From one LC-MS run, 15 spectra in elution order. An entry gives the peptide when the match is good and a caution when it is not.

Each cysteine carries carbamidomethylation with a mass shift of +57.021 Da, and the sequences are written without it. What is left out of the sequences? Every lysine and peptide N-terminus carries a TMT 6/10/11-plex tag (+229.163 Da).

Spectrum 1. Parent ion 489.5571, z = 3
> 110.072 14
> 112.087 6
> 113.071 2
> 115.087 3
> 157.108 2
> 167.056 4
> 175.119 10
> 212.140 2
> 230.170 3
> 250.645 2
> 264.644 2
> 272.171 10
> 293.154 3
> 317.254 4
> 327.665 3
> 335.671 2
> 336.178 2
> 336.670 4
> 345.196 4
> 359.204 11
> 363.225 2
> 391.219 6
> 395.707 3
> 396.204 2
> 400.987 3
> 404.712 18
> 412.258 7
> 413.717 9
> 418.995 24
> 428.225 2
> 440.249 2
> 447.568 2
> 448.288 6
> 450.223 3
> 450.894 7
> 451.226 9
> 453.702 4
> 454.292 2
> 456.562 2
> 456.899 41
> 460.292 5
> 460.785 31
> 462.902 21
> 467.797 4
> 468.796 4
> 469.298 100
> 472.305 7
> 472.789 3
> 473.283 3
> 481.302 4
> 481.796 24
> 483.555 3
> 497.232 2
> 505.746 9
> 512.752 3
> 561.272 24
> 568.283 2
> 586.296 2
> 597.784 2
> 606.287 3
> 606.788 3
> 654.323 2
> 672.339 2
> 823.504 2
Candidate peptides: {"DTDHSRS(ph)PSR": "90%", "DTDHS(ph)RSPSR": "5%"}
The peaks do not settle the modification site.
Calculated mass: 1465.6514 Da | Matched intensity: 31% | Protein's organism: Mus musculus
Labelled peaks (top candidate): 110.072 = Imm-H, 112.087 = Imm-R-NH3, 157.108 = y1-H2O, 175.119 = y1, 230.170 = whole tag, 345.196 = b1, 359.204 = y3, 404.712 = y7-H3PO4^2, 428.225 = y4-H3PO4, 453.702 = y7^2, 456.899 = parent-H3PO4^3, 483.555 = parent-H2O^3, 505.746 = b7-H3PO4^2, 512.752 = y9-H3PO4^2, 561.272 = b3, 597.784 = b9-H3PO4^2

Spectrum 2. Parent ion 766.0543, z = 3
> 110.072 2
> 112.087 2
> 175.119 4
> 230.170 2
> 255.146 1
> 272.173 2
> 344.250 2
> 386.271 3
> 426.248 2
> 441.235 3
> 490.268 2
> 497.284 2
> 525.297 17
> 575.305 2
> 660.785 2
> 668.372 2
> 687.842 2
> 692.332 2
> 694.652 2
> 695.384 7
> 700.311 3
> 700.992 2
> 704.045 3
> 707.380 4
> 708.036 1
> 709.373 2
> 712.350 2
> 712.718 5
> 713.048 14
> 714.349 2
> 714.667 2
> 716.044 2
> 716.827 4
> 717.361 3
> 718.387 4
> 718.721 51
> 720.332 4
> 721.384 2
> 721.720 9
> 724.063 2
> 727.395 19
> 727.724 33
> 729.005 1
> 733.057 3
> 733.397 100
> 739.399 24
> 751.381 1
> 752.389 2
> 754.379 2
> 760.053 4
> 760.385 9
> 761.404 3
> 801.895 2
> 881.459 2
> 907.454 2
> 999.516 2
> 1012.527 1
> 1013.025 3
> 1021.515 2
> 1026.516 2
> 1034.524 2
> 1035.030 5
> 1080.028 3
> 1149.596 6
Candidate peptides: {"RSNGPTHTS(ph)PTRPTPQPR": "85%"}
Calculated mass: 2295.1436 Da | Matched intensity: 41% | Protein's organism: Mus musculus
Labelled peaks: 110.072 = Imm-H, 112.087 = Imm-R-NH3, 175.119 = y1, 230.170 = whole tag, 255.146 = y2-NH3, 272.173 = y2, 386.271 = b1, 426.248 = y7^2, 490.268 = b7^2, 497.284 = y4, 525.297 = y9^2, 575.305 = b9-H3PO4^2, 695.384 = y6, 733.397 = parent-H3PO4^3, 760.053 = parent-H2O^3, 760.385 = parent-NH3^3, 1012.527 = b17-H3PO4^2, 1013.025 = b17-H3PO4^2 13C, 1149.596 = b9-H3PO4

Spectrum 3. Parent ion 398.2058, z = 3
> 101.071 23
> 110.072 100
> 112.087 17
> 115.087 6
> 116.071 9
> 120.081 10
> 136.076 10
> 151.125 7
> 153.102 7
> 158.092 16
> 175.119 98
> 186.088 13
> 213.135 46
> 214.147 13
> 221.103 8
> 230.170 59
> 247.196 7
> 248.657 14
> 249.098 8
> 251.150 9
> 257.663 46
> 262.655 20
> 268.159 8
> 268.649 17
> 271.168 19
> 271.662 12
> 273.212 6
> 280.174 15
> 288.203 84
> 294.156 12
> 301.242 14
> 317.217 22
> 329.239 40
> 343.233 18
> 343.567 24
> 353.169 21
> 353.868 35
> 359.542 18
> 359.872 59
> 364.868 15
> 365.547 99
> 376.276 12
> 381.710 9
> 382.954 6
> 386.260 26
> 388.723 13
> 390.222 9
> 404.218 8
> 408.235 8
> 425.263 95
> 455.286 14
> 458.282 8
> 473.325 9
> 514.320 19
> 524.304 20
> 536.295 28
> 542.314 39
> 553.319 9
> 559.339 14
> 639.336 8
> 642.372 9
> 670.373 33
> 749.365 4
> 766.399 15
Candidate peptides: {"VGS(ph)SQHLR": "80%", "VGSS(ph)QHLR": "20%"}
The peaks do not settle the modification site.
Protein's organism: Mus musculus
Labelled peaks (top candidate): 101.071 = Imm-Q, 110.072 = Imm-H, 112.087 = Imm-R-NH3, 158.092 = y1-NH3, 175.119 = y1, 213.135 = y3^2, 230.170 = whole tag, 251.150 = int HL, 268.649 = y4-NH3^2, 288.203 = y2, 301.242 = a1, 329.239 = b1, 365.547 = parent-H3PO4^3, 386.260 = b2, 404.218 = b6-H3PO4^2, 408.235 = y3-NH3, 425.263 = y3, 455.286 = b3-H3PO4, 536.295 = y4-NH3, 542.314 = b4-H3PO4, 553.319 = y4, 670.373 = b5-H3PO4, 766.399 = y7-H3PO4

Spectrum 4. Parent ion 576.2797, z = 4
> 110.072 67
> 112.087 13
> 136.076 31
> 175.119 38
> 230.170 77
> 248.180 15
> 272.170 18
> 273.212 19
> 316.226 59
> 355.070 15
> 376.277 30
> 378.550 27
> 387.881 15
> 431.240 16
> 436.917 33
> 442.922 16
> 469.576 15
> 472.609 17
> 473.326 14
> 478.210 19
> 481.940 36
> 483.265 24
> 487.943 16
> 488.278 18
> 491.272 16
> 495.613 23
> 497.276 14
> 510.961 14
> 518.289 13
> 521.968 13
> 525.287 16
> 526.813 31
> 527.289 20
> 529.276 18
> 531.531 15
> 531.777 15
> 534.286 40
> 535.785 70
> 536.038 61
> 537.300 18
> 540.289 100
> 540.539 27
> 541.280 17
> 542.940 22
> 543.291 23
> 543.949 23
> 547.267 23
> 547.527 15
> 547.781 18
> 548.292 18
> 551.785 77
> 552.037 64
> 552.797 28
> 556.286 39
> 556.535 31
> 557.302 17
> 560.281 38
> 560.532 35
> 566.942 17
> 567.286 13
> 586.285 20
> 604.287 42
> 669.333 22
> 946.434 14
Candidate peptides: {"RGSKGHMNY(ph)EGPGM(ox)AR": "60%", "RGS(ph)KGHMNYEGPGM(ox)AR": "25%"}
The peaks do not settle the modification site.
Protein's organism: Mus musculus
Labelled peaks (top candidate): 110.072 = Imm-H, 112.087 = Imm-R-NH3, 136.076 = Imm-Y, 175.119 = y1, 230.170 = whole tag, 442.922 = b8^3, 483.265 = y5-CH4SO, 540.289 = y6-CH4SO, 547.267 = y5, 551.785 = parent-H3PO4^4, 552.037 = parent-H3PO4^4 13C, 560.281 = parent-CH4SO^4, 560.532 = parent-CH4SO^4 13C, 566.942 = b10^3, 604.287 = y6, 669.333 = y7-CH4SO

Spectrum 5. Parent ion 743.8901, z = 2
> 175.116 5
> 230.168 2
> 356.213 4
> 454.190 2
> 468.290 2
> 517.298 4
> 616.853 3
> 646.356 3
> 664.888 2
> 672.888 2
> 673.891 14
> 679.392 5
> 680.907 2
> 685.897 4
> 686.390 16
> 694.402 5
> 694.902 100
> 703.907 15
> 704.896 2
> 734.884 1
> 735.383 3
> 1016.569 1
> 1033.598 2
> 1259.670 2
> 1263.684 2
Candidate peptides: {"GS(ph)PTRPNPPVR": "90%"}
Calculated mass: 1485.7656 Da | Matched intensity: 65% | Protein's organism: Mus musculus
Labelled peaks: 175.116 = y1, 230.168 = whole tag, 356.213 = b2-H3PO4, 454.190 = b2, 468.290 = y4, 517.298 = y9^2, 679.392 = y6, 694.902 = parent-H3PO4^2, 734.884 = parent-H2O^2, 735.383 = parent-NH3^2, 1016.569 = y9-NH3, 1033.598 = y9

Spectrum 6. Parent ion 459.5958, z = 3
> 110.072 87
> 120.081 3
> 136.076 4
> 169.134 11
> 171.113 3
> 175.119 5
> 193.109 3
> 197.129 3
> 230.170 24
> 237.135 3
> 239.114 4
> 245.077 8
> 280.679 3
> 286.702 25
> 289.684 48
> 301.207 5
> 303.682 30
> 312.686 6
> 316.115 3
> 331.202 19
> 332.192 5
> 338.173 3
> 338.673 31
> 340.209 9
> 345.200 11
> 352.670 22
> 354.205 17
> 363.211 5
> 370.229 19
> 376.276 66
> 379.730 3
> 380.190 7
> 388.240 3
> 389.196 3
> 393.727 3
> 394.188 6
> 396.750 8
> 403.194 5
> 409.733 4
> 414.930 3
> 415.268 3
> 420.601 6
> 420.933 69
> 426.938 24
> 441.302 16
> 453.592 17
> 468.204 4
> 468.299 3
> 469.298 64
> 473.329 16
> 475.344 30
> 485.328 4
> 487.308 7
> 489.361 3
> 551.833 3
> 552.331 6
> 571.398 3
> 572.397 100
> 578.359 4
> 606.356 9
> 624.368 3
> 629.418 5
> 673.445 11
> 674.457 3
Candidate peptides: {"AS(ph)VHTPVK": "90%", "ASVHT(ph)PVK": "5%"}
The peaks do not settle the modification site.
Calculated mass: 1375.7630 Da | Matched intensity: 63% | Protein's organism: Mus musculus
Labelled peaks (top candidate): 110.072 = Imm-H, 169.134 = int PV-CO, 197.129 = int PV, 230.170 = whole tag, 237.135 = int VH, 239.114 = int HT, 286.702 = y3^2, 301.207 = b1, 303.682 = b4-H3PO4^2, 352.670 = b4^2, 354.205 = b5-H3PO4^2, 370.229 = b2-H3PO4, 376.276 = y1, 394.188 = b5-H2O^2, 396.750 = y5-H2O^2, 403.194 = b5^2, 426.938 = parent-H3PO4^3, 453.592 = parent-H2O^3, 468.204 = b2, 469.298 = b3-H3PO4, 475.344 = y2, 572.397 = y3, 606.356 = b4-H3PO4, 673.445 = y4

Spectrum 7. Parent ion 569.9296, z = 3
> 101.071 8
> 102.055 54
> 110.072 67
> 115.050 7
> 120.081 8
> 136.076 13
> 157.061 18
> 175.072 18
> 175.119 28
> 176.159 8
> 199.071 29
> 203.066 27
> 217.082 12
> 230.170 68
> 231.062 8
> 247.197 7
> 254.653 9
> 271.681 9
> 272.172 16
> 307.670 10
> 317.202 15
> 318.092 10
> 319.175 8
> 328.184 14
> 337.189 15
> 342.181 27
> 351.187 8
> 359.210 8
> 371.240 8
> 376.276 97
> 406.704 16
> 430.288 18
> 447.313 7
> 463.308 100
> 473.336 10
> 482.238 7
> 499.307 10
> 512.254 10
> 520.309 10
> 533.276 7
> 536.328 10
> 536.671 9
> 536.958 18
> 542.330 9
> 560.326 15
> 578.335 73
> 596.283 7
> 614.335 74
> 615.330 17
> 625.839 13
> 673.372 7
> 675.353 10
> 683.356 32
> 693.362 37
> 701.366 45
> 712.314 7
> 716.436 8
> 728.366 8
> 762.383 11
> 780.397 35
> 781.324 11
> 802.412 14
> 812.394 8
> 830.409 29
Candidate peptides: {"SLS(ph)DSESDDSK": "99%"}
Calculated mass: 1706.7654 Da | Matched intensity: 60% | Protein's organism: Mus musculus
Labelled peaks: 102.055 = Imm-E, 175.072 = int DS-CO, 199.071 = int SE-H2O, 203.066 = int DS, 217.082 = int SE, 230.170 = whole tag, 231.062 = int DD, 317.202 = b1, 318.092 = int SDD, 376.276 = y1, 430.288 = b2, 463.308 = y2, 499.307 = b3-H3PO4, 560.326 = y3-H2O, 578.335 = y3, 614.335 = b4-H3PO4, 675.353 = y4-H2O, 693.362 = y4, 701.366 = b5-H3PO4, 712.314 = b4, 762.383 = y5-H2O, 780.397 = y5, 830.409 = b6-H3PO4

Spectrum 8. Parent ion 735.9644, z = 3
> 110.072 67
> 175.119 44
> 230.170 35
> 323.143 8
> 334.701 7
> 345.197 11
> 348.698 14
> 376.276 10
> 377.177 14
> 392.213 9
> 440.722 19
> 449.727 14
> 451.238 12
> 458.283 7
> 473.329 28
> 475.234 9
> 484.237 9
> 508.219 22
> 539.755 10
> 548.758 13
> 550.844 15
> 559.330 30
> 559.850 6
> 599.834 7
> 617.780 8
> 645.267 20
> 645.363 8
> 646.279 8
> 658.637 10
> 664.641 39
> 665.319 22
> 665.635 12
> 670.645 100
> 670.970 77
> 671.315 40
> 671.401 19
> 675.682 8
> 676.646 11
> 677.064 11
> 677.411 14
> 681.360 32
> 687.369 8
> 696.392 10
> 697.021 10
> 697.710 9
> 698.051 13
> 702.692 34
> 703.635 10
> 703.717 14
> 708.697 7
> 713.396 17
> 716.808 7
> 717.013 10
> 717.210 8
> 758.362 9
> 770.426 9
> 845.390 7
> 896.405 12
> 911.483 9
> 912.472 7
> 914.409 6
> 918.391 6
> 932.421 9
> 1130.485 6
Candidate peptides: {"DLTHS(ph)DSES(ph)SLHMSDR": "70%", "DLTHSDS(ph)ES(ph)SLHMSDR": "15%", "DLTHS(ph)DSESS(ph)LHMSDR": "5%"}
The peaks do not settle the modification site.
Protein's organism: Mus musculus
Labelled peaks (top candidate): 110.072 = Imm-H, 175.119 = y1, 230.170 = whole tag, 323.143 = y5^2, 345.197 = b1, 348.698 = b4^2, 377.177 = y3, 440.722 = b6-H3PO4^2, 458.283 = b2, 484.237 = b7-H3PO4^2, 508.219 = y4, 548.758 = b8-H3PO4^2, 559.330 = b3, 696.392 = b4, 758.362 = y6, 845.390 = y7, 914.409 = y8-H3PO4, 1130.485 = y10-H3PO4

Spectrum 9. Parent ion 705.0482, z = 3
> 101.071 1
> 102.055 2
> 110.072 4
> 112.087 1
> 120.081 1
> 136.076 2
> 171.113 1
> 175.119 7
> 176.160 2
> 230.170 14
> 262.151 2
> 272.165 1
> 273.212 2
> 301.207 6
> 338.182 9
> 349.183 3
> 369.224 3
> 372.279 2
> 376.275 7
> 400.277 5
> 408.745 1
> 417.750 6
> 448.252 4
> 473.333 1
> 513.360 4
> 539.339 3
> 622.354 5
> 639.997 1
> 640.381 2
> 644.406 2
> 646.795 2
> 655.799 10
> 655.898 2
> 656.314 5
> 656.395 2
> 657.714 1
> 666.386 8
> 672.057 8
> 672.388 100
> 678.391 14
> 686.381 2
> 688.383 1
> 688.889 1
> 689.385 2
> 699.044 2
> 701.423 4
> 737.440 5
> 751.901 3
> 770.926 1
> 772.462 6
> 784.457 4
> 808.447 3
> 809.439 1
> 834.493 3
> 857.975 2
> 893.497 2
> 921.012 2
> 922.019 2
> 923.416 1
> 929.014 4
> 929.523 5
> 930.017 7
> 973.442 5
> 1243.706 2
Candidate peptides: {"AVIMGAPGS(ph)GKGTVSSR": "60%", "AVIMGAPGSGKGT(ph)VSSR": "40%"}
The peaks do not settle the modification site.
Protein's organism: Mus musculus
Labelled peaks (top candidate): 112.087 = Imm-R-NH3, 175.119 = y1, 230.170 = whole tag, 262.151 = y2, 273.212 = a1, 301.207 = b1, 349.183 = y3, 372.279 = a2, 400.277 = b2, 448.252 = y4, 513.360 = b3, 622.354 = y11-H3PO4^2, 644.406 = b4, 672.388 = parent-H3PO4^3, 686.381 = y13-H3PO4^2, 699.044 = parent-H2O^3, 701.423 = b5, 751.901 = y14-H3PO4^2, 772.462 = b6, 784.457 = b13-H3PO4^2, 808.447 = y15-H3PO4^2, 857.975 = y16-H3PO4^2, 1243.706 = y11-H3PO4

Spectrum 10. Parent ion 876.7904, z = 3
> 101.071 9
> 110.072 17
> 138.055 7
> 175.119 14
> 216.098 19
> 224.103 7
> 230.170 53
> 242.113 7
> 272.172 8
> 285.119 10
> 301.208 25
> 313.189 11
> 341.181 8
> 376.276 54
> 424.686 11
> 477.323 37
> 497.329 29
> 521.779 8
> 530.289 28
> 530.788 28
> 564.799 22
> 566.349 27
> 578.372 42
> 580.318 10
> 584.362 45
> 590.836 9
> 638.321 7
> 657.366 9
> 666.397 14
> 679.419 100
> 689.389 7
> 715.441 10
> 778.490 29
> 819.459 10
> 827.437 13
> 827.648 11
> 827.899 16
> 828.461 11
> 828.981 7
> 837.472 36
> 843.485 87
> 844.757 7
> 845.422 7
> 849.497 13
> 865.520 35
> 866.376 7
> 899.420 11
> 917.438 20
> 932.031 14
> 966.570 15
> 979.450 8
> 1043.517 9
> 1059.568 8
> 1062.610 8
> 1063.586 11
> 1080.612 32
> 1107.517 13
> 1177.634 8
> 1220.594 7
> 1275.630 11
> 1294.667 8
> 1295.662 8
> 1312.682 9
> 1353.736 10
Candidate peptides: {"APVSPSS(ph)PSGVSSVNTSVTTTK": "55%", "APVSPS(ph)SPSGVSSVNTSVTTTK": "40%"}
The peaks do not settle the modification site.
Protein's organism: Mus musculus
Labelled peaks (top candidate): 216.098 = int NT, 224.103 = int PSG-H2O, 230.170 = whole tag, 242.113 = int PSG, 301.208 = b1, 341.181 = int PSGV, 376.276 = y1, 477.323 = y2, 497.329 = b3, 566.349 = b4-H2O, 578.372 = y3, 584.362 = b4, 679.419 = y4, 778.490 = y5, 837.472 = b7-H3PO4, 865.520 = y6, 917.438 = b7-H2O, 966.570 = y7, 1062.610 = y8-H2O, 1063.586 = y8-NH3, 1080.612 = y8, 1177.634 = b11-H3PO4, 1275.630 = b11, 1353.736 = y11

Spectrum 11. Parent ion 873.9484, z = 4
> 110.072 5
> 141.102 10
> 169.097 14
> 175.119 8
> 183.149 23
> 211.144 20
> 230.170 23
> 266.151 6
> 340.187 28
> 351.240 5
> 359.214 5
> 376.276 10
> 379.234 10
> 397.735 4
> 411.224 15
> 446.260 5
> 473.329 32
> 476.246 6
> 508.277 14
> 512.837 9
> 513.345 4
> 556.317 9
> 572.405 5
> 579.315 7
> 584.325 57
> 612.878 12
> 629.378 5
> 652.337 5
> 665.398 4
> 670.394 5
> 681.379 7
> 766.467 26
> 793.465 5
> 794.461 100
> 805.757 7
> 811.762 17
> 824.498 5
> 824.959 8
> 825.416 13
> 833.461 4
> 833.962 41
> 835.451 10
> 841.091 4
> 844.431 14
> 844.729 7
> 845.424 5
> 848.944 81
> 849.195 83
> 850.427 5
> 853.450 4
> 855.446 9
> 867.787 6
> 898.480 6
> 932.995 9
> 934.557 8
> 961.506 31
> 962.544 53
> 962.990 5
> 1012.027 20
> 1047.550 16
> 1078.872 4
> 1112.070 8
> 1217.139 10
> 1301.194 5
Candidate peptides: {"EGPAPIPAPLEATGS(ph)EPTEDAEGHKPK": "80%", "EGPAPIPAPLEATGSEPT(ph)EDAEGHKPK": "5%"}
The peaks do not settle the modification site.
Protein's organism: Mus musculus
Labelled peaks (top candidate): 110.072 = Imm-H, 141.102 = int PA-CO, 169.097 = int PA, 183.149 = int PI-CO, 211.144 = int PI, 230.170 = whole tag, 266.151 = int PAP, 340.187 = int PLE, 359.214 = b1, 376.276 = y1, 379.234 = int PAPI, 411.224 = int APLE, 473.329 = y2, 508.277 = int PAPLE, 512.837 = y5^2, 556.317 = y11^3, 579.315 = int PAPLEA, 584.325 = b4, 612.878 = y7^2, 670.394 = y8^2, 681.379 = b5, 766.467 = a6, 794.461 = b6, 824.959 = y11-H2O^2, 833.962 = y11^2, 898.480 = y12^2, 932.995 = y13-H3PO4^2, 934.557 = a8, 961.506 = y14-H3PO4^2, 962.544 = b8, 1012.027 = y15-H3PO4^2, 1047.550 = y16-H3PO4^2, 1112.070 = y17-H3PO4^2, 1217.139 = y19-H3PO4^2, 1301.194 = y21-H3PO4^2

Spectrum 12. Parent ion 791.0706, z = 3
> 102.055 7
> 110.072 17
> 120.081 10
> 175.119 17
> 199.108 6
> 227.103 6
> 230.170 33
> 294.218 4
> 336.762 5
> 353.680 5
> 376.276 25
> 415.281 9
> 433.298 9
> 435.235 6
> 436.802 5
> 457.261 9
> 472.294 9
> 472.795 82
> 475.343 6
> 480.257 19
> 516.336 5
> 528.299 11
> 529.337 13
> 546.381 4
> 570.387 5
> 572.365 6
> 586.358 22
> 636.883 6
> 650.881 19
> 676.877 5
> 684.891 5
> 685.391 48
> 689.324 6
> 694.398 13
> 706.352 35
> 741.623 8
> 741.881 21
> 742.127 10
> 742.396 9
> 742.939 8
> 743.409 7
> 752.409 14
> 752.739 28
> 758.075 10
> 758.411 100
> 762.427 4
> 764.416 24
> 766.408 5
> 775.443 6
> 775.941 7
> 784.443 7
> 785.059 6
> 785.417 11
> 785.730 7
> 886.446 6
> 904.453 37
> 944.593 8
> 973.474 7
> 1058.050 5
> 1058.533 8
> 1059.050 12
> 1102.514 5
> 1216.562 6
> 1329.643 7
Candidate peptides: {"KLEDINES(ph)PTPEGFTR": "99%"}
Calculated mass: 2370.1874 Da | Matched intensity: 58% | Protein's organism: Mus musculus
Labelled peaks: 102.055 = Imm-E, 120.081 = Imm-F, 175.119 = y1, 199.108 = int PT, 227.103 = int PE, 230.170 = whole tag, 294.218 = b1^2, 353.680 = y6^2, 415.281 = b3^2, 472.795 = b4^2, 480.257 = y4, 529.337 = b5^2, 586.358 = b6^2, 650.881 = b7^2, 685.391 = b8-H3PO4^2, 689.324 = y6-NH3, 706.352 = y6, 758.411 = parent-H3PO4^3, 784.443 = b10-H3PO4^2, 886.446 = y8-H2O, 904.453 = y8, 973.474 = y9-H3PO4, 1102.514 = y10-H3PO4, 1216.562 = y11-H3PO4, 1329.643 = y12-H3PO4

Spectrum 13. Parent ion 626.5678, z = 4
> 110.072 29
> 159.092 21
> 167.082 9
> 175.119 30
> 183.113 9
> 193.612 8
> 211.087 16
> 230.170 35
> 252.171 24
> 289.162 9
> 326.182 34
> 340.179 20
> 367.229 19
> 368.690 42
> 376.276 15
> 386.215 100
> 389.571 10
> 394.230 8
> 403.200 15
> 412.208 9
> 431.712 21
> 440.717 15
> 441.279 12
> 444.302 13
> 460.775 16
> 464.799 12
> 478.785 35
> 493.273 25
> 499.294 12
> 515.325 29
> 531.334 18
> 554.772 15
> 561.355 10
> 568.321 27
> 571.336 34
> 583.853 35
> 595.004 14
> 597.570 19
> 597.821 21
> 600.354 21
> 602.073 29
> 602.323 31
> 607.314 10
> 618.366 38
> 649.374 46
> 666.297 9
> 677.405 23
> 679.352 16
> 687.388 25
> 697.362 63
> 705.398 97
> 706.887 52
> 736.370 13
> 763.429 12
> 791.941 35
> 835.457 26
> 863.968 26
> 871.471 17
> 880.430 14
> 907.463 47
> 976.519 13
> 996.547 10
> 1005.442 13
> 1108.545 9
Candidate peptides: {"HGS(ph)WGSGLDMHTKPWIR": "95%"}
Calculated mass: 2502.2397 Da | Matched intensity: 44% | Protein's organism: Mus musculus
Labelled peaks: 110.072 = Imm-H, 159.092 = Imm-W, 175.119 = y1, 230.170 = whole tag, 340.179 = b4-H3PO4^2, 367.229 = b1, 368.690 = b5-H3PO4^2, 389.571 = y7^3, 412.208 = b6-H3PO4^2, 440.717 = b7-H3PO4^2, 464.799 = y5^2, 493.273 = b3-H3PO4, 515.325 = y6^2, 554.772 = b9-H3PO4^2, 571.336 = y4, 583.853 = y7^2, 602.073 = parent-H3PO4^4, 602.323 = parent-H3PO4^4 13C, 649.374 = y8^2, 679.352 = b4-H3PO4, 706.887 = y9^2, 736.370 = b5-H3PO4, 763.429 = y10^2, 791.941 = y11^2, 835.457 = y12^2, 863.968 = y13^2, 880.430 = b7-H3PO4

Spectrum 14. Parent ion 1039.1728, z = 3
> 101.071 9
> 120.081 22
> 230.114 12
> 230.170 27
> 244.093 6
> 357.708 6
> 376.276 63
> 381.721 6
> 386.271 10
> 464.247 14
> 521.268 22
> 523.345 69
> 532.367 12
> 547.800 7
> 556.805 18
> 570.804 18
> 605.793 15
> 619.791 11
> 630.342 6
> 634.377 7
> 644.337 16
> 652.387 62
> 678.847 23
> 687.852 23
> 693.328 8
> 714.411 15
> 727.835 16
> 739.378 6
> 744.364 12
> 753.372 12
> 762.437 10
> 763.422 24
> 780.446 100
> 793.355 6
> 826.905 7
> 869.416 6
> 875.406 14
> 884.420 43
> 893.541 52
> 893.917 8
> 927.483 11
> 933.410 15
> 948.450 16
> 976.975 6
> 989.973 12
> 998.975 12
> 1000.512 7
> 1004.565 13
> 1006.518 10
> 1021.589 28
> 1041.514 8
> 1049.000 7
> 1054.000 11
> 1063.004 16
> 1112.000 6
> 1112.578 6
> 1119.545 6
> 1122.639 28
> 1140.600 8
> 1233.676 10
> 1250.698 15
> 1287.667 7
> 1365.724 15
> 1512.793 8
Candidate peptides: {"RAGAEGSS(ph)NVFSMFDQTQIQEFK": "70%", "RAGAEGS(ph)SNVFSMFDQTQIQEFK": "30%"}
The peaks do not settle the modification site.
Protein's organism: Mus musculus
Labelled peaks (top candidate): 101.071 = Imm-Q, 120.081 = Imm-F, 230.114 = int QT, 230.170 = whole tag, 244.093 = int DQ, 357.708 = b5^2, 376.276 = y1, 381.721 = y4-H2O^2, 386.271 = b1, 464.247 = b8-H3PO4^2, 521.268 = b9-H3PO4^2, 523.345 = y2, 570.804 = b10-H3PO4^2, 619.791 = b10^2, 634.377 = y3-H2O, 644.337 = b11-H3PO4^2, 652.387 = y3, 687.852 = b12-H3PO4^2, 693.328 = b11^2, 714.411 = b5, 727.835 = b12-H2O^2, 753.372 = b13-H3PO4^2, 762.437 = y4-H2O, 763.422 = y4-NH3, 780.446 = y4, 793.355 = b13-H2O^2, 826.905 = b14-H3PO4^2, 884.420 = b15-H3PO4^2, 927.483 = b8-H3PO4, 933.410 = b15^2, 948.450 = b16-H3PO4^2, 998.975 = b17-H3PO4^2, 1004.565 = y6-NH3, 1006.518 = parent-H3PO4^3, 1021.589 = y6, 1063.004 = b18-H3PO4^2, 1112.000 = b18^2, 1119.545 = b19-H3PO4^2, 1122.639 = y7, 1140.600 = b10-H3PO4, 1233.676 = y8-NH3, 1250.698 = y8, 1287.667 = b11-H3PO4, 1365.724 = y9, 1512.793 = y10

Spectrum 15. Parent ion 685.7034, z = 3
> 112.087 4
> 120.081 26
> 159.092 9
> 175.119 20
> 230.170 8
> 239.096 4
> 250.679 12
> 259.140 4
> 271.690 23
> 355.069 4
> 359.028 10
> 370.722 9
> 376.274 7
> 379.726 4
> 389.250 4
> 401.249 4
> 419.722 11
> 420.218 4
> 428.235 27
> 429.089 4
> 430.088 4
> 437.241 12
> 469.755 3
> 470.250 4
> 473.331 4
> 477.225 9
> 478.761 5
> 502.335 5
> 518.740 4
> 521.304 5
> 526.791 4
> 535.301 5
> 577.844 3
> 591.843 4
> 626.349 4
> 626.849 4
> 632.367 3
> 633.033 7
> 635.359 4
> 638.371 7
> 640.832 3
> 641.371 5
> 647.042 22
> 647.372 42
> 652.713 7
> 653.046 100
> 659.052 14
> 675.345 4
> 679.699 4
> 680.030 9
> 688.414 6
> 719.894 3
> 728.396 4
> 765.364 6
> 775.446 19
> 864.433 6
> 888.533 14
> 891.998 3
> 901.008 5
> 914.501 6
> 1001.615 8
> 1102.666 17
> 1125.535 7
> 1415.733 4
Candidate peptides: {"RRES(ph)DTLLSWILTR": "99%"}
Calculated mass: 2054.0877 Da | Matched intensity: 54% | Protein's organism: Mus musculus
Labelled peaks: 112.087 = Imm-R-NH3, 159.092 = Imm-W, 175.119 = y1, 230.170 = whole tag, 259.140 = y2-NH3, 271.690 = b2^2, 370.722 = b4-H3PO4^2, 389.250 = y3, 428.235 = b5-H3PO4^2, 477.225 = b5^2, 478.761 = b6-H3PO4^2, 502.335 = y4, 518.740 = b6-H2O^2, 535.301 = b7-H3PO4^2, 591.843 = b8-H3PO4^2, 635.359 = b9-H3PO4^2, 640.832 = b8^2, 653.046 = parent-H3PO4^3, 675.345 = b9-H2O^2, 679.699 = parent-H2O^3, 680.030 = parent-NH3^3, 688.414 = y5, 728.396 = b10-H3PO4^2, 775.446 = y6, 888.533 = y7, 1001.615 = y8, 1102.666 = y9

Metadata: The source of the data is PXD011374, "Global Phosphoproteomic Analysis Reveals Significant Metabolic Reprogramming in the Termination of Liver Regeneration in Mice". The material is from Mus musculus. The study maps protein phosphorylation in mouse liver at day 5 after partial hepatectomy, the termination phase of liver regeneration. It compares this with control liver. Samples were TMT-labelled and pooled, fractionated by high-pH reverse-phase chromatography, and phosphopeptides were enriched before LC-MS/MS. Sample details: material: liver; extract: phosphopeptides (IMAC enrichment). Proteins were proteolysed with trypsin. The mass spectrometer used was Q Exactive Plus, with HCD as the fragmentation method.